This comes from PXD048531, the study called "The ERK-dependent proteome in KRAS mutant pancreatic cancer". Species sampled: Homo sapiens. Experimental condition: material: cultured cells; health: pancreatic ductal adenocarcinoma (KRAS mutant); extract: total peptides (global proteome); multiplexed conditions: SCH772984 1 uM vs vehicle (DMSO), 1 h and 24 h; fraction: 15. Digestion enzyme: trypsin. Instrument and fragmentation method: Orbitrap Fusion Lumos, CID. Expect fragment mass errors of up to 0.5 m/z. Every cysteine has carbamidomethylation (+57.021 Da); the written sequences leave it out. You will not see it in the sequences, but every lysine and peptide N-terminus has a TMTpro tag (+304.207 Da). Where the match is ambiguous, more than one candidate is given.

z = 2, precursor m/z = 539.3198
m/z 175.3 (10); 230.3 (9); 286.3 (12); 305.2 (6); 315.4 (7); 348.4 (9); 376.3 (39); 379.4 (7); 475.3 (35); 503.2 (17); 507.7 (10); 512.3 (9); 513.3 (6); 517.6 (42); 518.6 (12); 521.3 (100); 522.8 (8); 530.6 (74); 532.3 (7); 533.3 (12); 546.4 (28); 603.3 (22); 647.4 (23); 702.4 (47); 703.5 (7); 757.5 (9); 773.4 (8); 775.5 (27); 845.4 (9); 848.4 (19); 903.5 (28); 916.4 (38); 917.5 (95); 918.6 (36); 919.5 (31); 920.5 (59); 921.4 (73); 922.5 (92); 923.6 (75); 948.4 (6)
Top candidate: AVATQQR
Reliability: secure, 99%
PTMs: only the fixed ones
Elemental formula: C39[13C]7H81N13[15N]2O14
Error: -1.2 ppm
Bonds covered: 6 of 6
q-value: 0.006
Protein: Trafficking protein particle complex subunit 12 (TRAPPC12, Q8WVT3)
Residues: 322-328
Neutral mass: 1076.625 Da
Residues the ladder does not order: none
Peak assignments:
m/z 175.3 (10) <y1>; 230.3 (9) <n/a>; 286.3 (12) <y2-NH3>; 305.2 (6) <n/a>; 315.4 (7) <n/a>; 348.4 (9) <a1>; 376.3 (39) <b1>; 379.4 (7) <n/a>; 475.3 (35) <b2>; 503.2 (17) <n/a>; 507.7 (10) <n/a>; 512.3 (9) <n/a>; 513.3 (6) <n/a>; 517.6 (42) <n/a>; 518.6 (12) <n/a>; 521.3 (100) <n/a>; 522.8 (8) <n/a>; 530.6 (74) <precursor-H2O^2>; 532.3 (7) <y4>; 533.3 (12) <n/a>; 546.4 (28) <b3>; 603.3 (22) <y5>; 647.4 (23) <b4>; 702.4 (47) <y6>; 703.5 (7) <y6+i>; 757.5 (9) <b5-H2O>; 773.4 (8) <n/a>; 775.5 (27) <b5>; 845.4 (9) <n/a>; 848.4 (19) <n/a>; 903.5 (28) <b6>; 916.4 (38) <n/a>; 917.5 (95) <n/a>; 918.6 (36) <n/a>; 919.5 (31) <n/a>; 920.5 (59) <n/a>; 921.4 (73) <n/a>; 922.5 (92) <n/a>; 923.6 (75) <n/a>; 948.4 (6) <n/a>